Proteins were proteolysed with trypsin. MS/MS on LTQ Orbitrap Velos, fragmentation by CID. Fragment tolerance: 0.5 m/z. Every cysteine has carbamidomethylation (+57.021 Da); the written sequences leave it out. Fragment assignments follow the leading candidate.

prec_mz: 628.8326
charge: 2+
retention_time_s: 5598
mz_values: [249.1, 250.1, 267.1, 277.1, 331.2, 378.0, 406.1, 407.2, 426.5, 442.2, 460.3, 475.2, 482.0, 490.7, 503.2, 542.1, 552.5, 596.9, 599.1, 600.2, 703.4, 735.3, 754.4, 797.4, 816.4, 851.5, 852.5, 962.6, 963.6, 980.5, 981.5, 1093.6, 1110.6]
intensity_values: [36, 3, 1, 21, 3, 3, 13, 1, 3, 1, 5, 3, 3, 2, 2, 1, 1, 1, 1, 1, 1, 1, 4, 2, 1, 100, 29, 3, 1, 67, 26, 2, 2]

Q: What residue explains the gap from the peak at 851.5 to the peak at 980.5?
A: The residue mass of glutamate (E) is 129.0, which matches the gap of 129.0.

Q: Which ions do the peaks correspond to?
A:
249.1	a2
277.1	b2
331.2	y3
406.1	b3
407.2	b3 isotope
426.5	y7++
460.3	y4
475.2	a4
482.0	y8-H2O++
490.7	y8++
503.2	b4
754.4	y6
797.4	b6
851.5	y7
852.5	y7 isotope
962.6	y8-H2O
963.6	y8-H2O isotope
980.5	y8
981.5	y8 isotope

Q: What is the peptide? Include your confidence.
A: YIEPFFEALK
Estimated confidence: 0.99
Could also be: none